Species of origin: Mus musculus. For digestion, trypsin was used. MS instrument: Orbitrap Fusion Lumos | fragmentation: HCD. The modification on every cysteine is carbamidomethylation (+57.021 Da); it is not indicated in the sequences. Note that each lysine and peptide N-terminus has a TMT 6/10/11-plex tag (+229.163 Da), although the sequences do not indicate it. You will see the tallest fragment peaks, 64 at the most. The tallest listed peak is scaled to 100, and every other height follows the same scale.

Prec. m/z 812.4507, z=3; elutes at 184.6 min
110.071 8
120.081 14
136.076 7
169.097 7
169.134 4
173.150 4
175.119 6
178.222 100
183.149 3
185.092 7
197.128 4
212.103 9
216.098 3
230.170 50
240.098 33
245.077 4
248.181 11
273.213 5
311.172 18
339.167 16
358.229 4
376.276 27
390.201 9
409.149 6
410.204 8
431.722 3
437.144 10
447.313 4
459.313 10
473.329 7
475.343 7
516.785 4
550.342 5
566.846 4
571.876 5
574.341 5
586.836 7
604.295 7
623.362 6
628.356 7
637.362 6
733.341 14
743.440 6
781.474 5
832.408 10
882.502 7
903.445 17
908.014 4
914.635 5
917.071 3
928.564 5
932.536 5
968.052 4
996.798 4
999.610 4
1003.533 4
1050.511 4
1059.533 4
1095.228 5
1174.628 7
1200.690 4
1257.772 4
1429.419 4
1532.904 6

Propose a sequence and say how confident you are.
CVDEVAFQDEVVAVLRK
Conf.: secure, 99%

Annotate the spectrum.
intact tag (230.170) | y_1+ (376.276) | b_6+ (903.445) | b_4+ (733.341) | F immonium (120.081) | b_5+ (832.408) | b_1+ (390.201) | b_3+ (604.295) | y_11+ (1532.904) | y_6+ (914.635) | y_8++ (571.876) | y_9+ (1257.772) | y_14-NH3++ (908.014) | b_7+ (1050.511)